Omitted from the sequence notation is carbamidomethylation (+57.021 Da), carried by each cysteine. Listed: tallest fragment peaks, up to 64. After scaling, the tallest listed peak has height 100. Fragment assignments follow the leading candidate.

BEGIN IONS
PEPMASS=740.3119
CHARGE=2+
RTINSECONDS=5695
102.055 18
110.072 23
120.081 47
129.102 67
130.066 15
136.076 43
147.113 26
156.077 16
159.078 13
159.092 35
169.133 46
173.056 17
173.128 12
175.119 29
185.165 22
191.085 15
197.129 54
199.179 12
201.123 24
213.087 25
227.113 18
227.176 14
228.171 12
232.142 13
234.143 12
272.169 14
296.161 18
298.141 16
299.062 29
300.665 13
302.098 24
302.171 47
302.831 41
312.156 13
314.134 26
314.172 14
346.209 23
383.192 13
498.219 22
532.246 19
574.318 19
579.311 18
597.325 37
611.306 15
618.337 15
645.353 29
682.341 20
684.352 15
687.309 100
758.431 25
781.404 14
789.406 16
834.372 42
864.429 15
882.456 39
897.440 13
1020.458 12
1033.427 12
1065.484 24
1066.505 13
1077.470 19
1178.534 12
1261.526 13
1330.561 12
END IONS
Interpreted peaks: 156.077 = y1 +H; 227.113 = y2 +A; 687.309 = y6; 834.372 = y7 +F; 1020.458 = y8 +W; 1077.470 = y9 +G; 1178.534 = y10 +T; 173.056 = b2 +DG; 302.098 = b3 +E; 314.134 = internal PES; 102.055 = immonium E; 110.072 = immonium H; 120.081 = immonium F; 159.092 = immonium W
Proposed peptides:
1. DGETGWFPESFAH	99%
Modifications: none
Monoisotopic mass: 1478.6103 Da
Error: -0.7 ppm
Intensity explained: 27%
Cleavages seen: 8 of 12
Taxon: Mus musculus
Termini: one end was not made by the enzyme
Order not fixed by the main ion series: D1-G2, P8-F11

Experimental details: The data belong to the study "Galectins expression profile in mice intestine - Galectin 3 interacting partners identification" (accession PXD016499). This one is from Mus musculus. Sample details: strain: C57BL/6; material: jejunum enterocytes. Enzymatic digestion was performed using trypsin. Spectra were acquired by HCD fragmentation.